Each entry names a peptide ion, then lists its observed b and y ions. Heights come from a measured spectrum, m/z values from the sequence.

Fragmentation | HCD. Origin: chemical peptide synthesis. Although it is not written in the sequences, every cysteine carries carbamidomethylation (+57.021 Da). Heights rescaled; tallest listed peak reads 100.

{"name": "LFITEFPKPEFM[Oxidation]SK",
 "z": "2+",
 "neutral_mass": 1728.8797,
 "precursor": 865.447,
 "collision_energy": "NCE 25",
 "peaks": [[147.113,8,"y1"],[234.145,15,"y2"],[261.160,54,"b2"],[374.244,14,"b3"],[381.180,3,"y3"],[475.292,11,"b4"],[528.249,9,"y4"],[563.784,4,"y9 2+"],[604.334,20,"b5"],[628.305,3,"y10 2+"],[678.829,45,"y11 2+"],[735.371,60,"y12 2+"],[751.403,21,"b6"],[754.344,40,"y6"],[808.905,20,"y13 2+"],[882.439,3,"y7"],[979.492,100,"y8"],[1126.560,47,"y9"],[1202.646,7,"b10"],[1255.603,19,"y10"],[1349.714,3,"b11"],[1356.650,36,"y11"],[1469.734,11,"y12"],[1496.749,6,"b12"]]}

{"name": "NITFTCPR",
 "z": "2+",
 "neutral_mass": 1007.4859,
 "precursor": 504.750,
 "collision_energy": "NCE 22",
 "peaks": [[228.134,31,"b2"],[272.172,2,"y2"],[329.182,6,"b3"],[391.187,2,"y6 2+"],[432.202,3,"y3"],[447.729,2,"y7 2+"],[533.250,12,"y4"],[680.318,21,"y5"],[781.366,100,"y6"]]}

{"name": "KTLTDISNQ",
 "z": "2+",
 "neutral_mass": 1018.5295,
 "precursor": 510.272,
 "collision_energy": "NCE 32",
 "peaks": [[147.076,98,"y1"],[230.150,6,"b2"],[261.119,32,"y2"],[343.234,15,"b3"],[348.151,13,"y3"],[380.216,6,"b7 2+"],[437.237,3,"b8 2+"],[444.282,13,"b4"],[461.235,3,"y4"],[559.309,100,"b5"],[672.393,70,"b6"],[759.425,31,"b7"],[873.468,25,"b8"]]}

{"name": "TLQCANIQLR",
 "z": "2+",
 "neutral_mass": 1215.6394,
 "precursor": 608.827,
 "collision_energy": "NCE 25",
 "peaks": [[175.119,13,"y1"],[215.139,38,"b2"],[288.203,15,"y2"],[343.198,20,"b3"],[357.716,1,"y6 2+"],[416.262,33,"y3"],[437.732,2,"y7 2+"],[501.761,100,"y8 2+"],[503.228,6,"b4"],[529.346,15,"y4"],[558.303,8,"y9 2+"],[574.265,4,"b5"],[643.389,28,"y5"],[688.308,3,"b6"],[714.426,42,"y6"],[801.392,6,"b7"],[874.456,92,"y7"],[929.451,1,"b8"],[1002.515,70,"y8"],[1042.535,1,"b9"]]}

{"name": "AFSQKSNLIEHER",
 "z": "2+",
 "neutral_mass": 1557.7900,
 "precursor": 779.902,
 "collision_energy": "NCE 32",
 "peaks": [[175.119,24,"y1"],[219.113,30,"b2"],[304.162,6,"y2"],[306.145,11,"b3"],[441.220,27,"y3"],[563.304,16,"y9 2+"],[570.263,22,"y4"],[649.330,5,"b6"],[670.849,20,"y11 2+"],[683.347,22,"y5"],[744.384,8,"y12 2+"],[763.373,6,"b7"],[796.431,16,"y6"],[876.457,5,"b8"],[910.474,24,"y7"],[997.506,100,"y8"],[1125.601,36,"y9"],[1253.660,8,"y10"],[1340.692,13,"y11"]]}

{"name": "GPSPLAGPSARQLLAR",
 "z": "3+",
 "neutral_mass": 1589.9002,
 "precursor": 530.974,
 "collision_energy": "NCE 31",
 "peaks": [[155.081,16,"b2"],[175.119,4,"y1"],[242.114,12,"b3"],[452.250,1,"b5"],[506.307,6,"y9 2+"],[523.287,1,"b6"],[534.817,32,"y10 2+"],[570.336,74,"y11 2+"],[626.878,32,"y12 2+"],[675.404,100,"y13 2+"],[718.920,55,"y14 2+"]]}

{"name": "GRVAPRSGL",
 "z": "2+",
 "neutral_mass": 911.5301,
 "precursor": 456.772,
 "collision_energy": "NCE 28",
 "peaks": [[132.102,16,"y1"],[189.123,20,"y2"],[214.130,32,"b2"],[276.155,12,"y3"],[313.198,8,"b3"],[319.198,40,"b6 2+"],[362.714,12,"b7 2+"],[384.235,32,"b4"],[391.225,12,"b8 2+"],[428.262,8,"y8 2+"],[529.309,64,"y5"],[600.346,68,"y6"],[699.415,100,"y7"]]}

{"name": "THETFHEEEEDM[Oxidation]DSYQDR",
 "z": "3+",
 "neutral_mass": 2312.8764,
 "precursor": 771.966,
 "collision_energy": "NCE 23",
 "peaks": [[175.119,2,"y1"],[239.114,22,"b2"],[290.146,5,"y2"],[368.156,6,"b3"],[418.204,5,"y3"],[441.691,7,"b7 2+"],[465.685,2,"y7 2+"],[506.212,13,"b8 2+"],[523.198,3,"y8 2+"],[570.733,14,"b9 2+"],[581.268,7,"y4"],[587.719,2,"y9 2+"],[635.255,19,"b10 2+"],[652.241,2,"y10 2+"],[668.300,11,"y5"],[692.768,19,"b11 2+"],[753.331,7,"b6"],[766.286,100,"b12 2+"],[783.327,11,"y6"],[823.799,20,"b13 2+"],[867.315,6,"b14 2+"],[930.362,8,"y7"],[948.847,2,"b15 2+"],[973.871,9,"y15 2+"],[1038.392,45,"y16 2+"],[1045.389,11,"y8"],[1070.390,4,"b17 2+"],[1174.432,6,"y9"],[1303.474,2,"y10"]]}

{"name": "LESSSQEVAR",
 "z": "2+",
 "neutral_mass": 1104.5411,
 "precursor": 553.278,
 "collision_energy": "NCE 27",
 "peaks": [[175.119,3,"y1"],[243.134,46,"b2"],[246.156,5,"y2"],[330.166,6,"b3"],[345.182,1,"y6 2+"],[345.224,4,"y3"],[432.215,3,"y8 2+"],[474.267,7,"y4"],[496.736,2,"y9 2+"],[602.326,7,"y5"],[689.358,13,"y6"],[776.390,16,"y7"],[863.422,100,"y8"],[992.464,12,"y9"]]}

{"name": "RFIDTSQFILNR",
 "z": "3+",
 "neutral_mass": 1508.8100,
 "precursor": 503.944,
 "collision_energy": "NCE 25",
 "peaks": [[175.119,10,"y1"],[258.169,5,"y4 2+"],[289.162,11,"y2"],[304.177,2,"b2"],[317.171,3,"b5 2+"],[331.703,9,"y5 2+"],[360.687,3,"b6 2+"],[402.246,59,"y3"],[417.261,6,"b3"],[424.717,3,"b7 2+"],[498.251,10,"b8 2+"],[515.330,58,"y4"],[532.288,22,"b4"],[633.336,30,"b5"],[662.398,100,"y5"],[720.367,22,"b6"],[790.457,13,"y6"],[848.426,49,"b7"],[995.495,17,"b8"],[1108.579,1,"b9"]]}

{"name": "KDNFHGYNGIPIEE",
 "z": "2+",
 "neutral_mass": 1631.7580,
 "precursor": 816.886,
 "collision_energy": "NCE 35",
 "peaks": [[148.060,17,"y1"],[244.129,6,"b2"],[277.103,36,"y2"],[390.187,10,"y3"],[487.240,100,"y4"],[488.717,4,"b8 2+"],[505.241,6,"b4"],[517.228,30,"b9 2+"],[564.770,4,"y10 2+"],[573.770,16,"b10 2+"],[622.296,12,"b11 2+"],[642.299,40,"b5"],[699.321,9,"b6"],[862.384,12,"b7"],[976.427,9,"b8"],[1033.449,40,"b9"],[1128.532,7,"y10"],[1146.533,60,"b10"]]}

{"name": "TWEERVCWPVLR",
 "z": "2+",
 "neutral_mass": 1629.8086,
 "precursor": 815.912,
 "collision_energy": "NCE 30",
 "peaks": [[175.119,84,"y1"],[288.134,29,"b2"],[484.324,31,"y4"],[543.305,52,"y8 2+"],[574.253,11,"b8 2+"],[607.827,100,"y9 2+"],[670.404,31,"y5"],[702.321,11,"b5"],[830.434,25,"y6"],[929.503,37,"y7"],[961.420,10,"b7"],[1147.499,14,"b8"],[1343.620,24,"b10"],[1456.704,39,"b11"]]}

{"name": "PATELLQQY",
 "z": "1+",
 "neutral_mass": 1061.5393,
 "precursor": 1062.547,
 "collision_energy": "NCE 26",
 "peaks": [[169.097,2,"b2"],[182.081,2,"y1"],[270.145,11,"b3"],[310.140,11,"y2"],[399.187,37,"b4"],[438.198,13,"y3"],[512.271,98,"b5"],[551.282,10,"y4"],[625.356,100,"b6"],[664.366,12,"y5"],[753.414,92,"b7"],[793.409,2,"y6"],[881.473,84,"b8"],[894.457,5,"y7"]]}

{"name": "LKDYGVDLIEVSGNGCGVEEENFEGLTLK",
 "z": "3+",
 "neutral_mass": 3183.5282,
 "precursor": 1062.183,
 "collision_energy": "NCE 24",
 "peaks": [[147.113,17,"y1"],[242.186,9,"b2"],[260.197,19,"y2"],[361.245,45,"y3"],[520.277,9,"b4"],[531.350,25,"y5"],[660.393,28,"y6"],[676.366,29,"b6"],[791.393,18,"b7"],[807.461,13,"y7"],[812.880,11,"y14 2+"],[904.477,31,"b8"],[921.504,26,"y8"],[938.959,9,"b18 2+"],[970.439,25,"y18 2+"],[1017.562,55,"b9"],[1019.973,10,"y19 2+"],[1050.547,35,"y9"],[1141.036,10,"y21 2+"],[1146.604,33,"b10"],[1179.589,37,"y10"],[1245.672,41,"b11"],[1308.632,100,"y11"],[1332.705,10,"b12"],[1407.700,17,"y12"],[1464.722,36,"y13"],[1503.769,11,"b14"],[1681.774,9,"y15"]]}